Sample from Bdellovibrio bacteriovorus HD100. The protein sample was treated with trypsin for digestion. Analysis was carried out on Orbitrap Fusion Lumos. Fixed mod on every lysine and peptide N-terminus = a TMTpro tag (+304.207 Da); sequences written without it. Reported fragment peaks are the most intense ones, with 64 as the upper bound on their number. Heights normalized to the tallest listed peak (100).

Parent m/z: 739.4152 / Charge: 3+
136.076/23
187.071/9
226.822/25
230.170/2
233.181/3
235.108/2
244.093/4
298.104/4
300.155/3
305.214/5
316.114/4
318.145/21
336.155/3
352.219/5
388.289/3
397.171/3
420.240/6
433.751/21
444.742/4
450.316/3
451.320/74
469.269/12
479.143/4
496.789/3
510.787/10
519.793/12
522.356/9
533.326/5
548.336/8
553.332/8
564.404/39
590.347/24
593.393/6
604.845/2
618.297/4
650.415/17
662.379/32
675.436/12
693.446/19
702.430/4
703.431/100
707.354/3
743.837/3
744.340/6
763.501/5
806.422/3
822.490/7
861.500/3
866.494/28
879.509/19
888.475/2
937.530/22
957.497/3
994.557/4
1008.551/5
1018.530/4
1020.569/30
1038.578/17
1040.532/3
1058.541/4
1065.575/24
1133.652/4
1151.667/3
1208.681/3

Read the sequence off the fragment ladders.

For precursor m/z 739.4152 and charge 3+: neutral mass 2215.224 Da.

The y ions, taken from the C-terminus, build up from water plus a proton (19.018):
y1 451.320: +432.302 = K(+304.21)
y2 564.404: +113.084 = L/I
y3 693.446: +129.042 = E
y4 822.490: +129.044 = E
y5 879.509: +57.019 = G
y6 1008.551: +129.042 = E
y7 1065.575: +57.024 = G
End of the y ladder to MH+: 1150.66 = a gap, not read here

b series, read from the N-terminus, starting from a proton (1.007):
b1 420.240: +419.233 = D with the terminal +304.21
b2 533.326: +113.086 = L/I
b3 590.347: +57.021 = G
b4 703.431: +113.084 = L/I
b5 866.494: +163.063 = Y
b6 937.530: +71.036 = A
b7 1038.578: +101.048 = T
b8 1151.667: +113.089 = L/I
b9 1208.681: +57.014 = G

The peptide matched here is DLGIYATIGEGEELK; its mass is calculated as 2215.223 Da. Note that the steps do not separate L from I.

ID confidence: 99%
Peak assignments:
136.076  immonium Y
187.071  int GE
235.108  int YA
244.093  int GEG
298.104  int EGE-H2O
300.155  int IGE
305.214  intact tag
316.114  int EGE
318.145  int YAT-H2O
336.155  int YAT
420.240  b1
451.320  y1
533.326  b2
564.404  y2
590.347  b3
675.436  y3-H2O
693.446  y3
703.431  b4
822.490  y4
861.500  y5-H2O
866.494  b5
879.509  y5
937.530  b6
1008.551  y6
1020.569  b7-H2O
1038.578  b7
1065.575  y7
1133.652  b8-H2O
1151.667  b8
1208.681  b9